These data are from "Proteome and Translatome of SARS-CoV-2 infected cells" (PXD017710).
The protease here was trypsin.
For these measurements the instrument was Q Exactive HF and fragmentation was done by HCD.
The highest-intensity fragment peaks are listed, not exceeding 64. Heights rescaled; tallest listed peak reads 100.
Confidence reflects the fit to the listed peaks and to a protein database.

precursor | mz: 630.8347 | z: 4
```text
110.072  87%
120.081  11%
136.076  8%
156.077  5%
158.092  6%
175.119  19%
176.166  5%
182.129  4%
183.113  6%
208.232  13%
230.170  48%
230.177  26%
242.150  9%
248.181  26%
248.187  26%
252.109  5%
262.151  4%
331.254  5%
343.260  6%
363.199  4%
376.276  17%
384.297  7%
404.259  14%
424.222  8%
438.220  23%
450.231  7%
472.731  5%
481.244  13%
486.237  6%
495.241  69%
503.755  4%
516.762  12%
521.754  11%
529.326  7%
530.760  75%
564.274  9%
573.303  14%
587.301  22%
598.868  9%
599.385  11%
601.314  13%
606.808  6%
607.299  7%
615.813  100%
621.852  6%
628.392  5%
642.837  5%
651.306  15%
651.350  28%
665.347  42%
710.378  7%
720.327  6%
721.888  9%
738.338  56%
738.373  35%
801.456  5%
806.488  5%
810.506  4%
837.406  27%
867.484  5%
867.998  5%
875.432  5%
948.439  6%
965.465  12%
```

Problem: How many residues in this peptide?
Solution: 21 residues in total.

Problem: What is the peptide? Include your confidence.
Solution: [TMT6plex]-NQEHHNALGVILQVSSNSTSR [confident, 99%]

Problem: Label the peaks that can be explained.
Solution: 175.119 y1 | 262.151 y2 | 363.199 y3 | 450.231 y4 | 564.274 y5 | 651.306 y6 | 738.338 y7 | 837.406 y8 | 965.465 y9 | 601.314 b3 | 738.373 b4 | 875.432 b5 | 438.220 b5++ | 495.241 b6++ | 530.760 b7++ | 587.301 b8++ | 615.813 b9++ | 665.347 b10++ | 721.888 b11++ | 158.092 y1-NH3 | 720.327 y7-H2O | 948.439 y9-NH3 | 486.237 b6-H2O++ | 521.754 b7-H2O++ | 606.808 b9-H2O++ | 607.299 b9-NH3++ | 710.378 a4 | 242.150 LQ internal | 252.109 HN internal | 110.072 H immonium | 230.170 cleaved tag

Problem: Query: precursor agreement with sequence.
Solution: m/z calculated: 630.8334. Resulting error: +2.1 ppm.